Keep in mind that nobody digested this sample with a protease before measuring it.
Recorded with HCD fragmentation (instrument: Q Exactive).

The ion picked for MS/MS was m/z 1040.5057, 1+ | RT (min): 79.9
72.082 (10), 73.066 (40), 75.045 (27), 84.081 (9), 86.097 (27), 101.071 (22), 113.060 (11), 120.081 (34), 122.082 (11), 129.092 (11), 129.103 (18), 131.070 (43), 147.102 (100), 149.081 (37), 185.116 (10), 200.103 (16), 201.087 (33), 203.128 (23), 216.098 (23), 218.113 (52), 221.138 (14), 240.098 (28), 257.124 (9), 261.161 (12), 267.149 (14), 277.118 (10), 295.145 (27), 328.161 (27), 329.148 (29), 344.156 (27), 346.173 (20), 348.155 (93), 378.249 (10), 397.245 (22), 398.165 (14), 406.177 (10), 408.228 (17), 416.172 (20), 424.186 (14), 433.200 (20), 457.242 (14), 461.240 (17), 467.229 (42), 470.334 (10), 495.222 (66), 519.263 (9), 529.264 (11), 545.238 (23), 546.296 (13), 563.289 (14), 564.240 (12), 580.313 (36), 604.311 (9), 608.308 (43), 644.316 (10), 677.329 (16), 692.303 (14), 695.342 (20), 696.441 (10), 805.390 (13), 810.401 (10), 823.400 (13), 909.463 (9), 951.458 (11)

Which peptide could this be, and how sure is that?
{"AEFFLSQQA": "99%"}

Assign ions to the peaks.
86.097	imm L/I
101.071	imm Q
120.081	imm F
200.103	y2-H2O
201.087	b2
218.113	y2
328.161	y3-H2O
344.156	SQQ internal
346.173	y3
348.155	b3
406.177	EFF-H2O internal
408.228	FFL internal
424.186	EFF internal
433.200	y4
457.242	LSQQ internal
467.229	a4
495.222	b4
529.264	y5-NH3
580.313	a5
608.308	b5
677.329	b6-H2O
695.342	b6
805.390	b7-H2O
823.400	b7
951.458	b8

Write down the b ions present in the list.
b2, b3, b4, b5, b6, b7 and b8.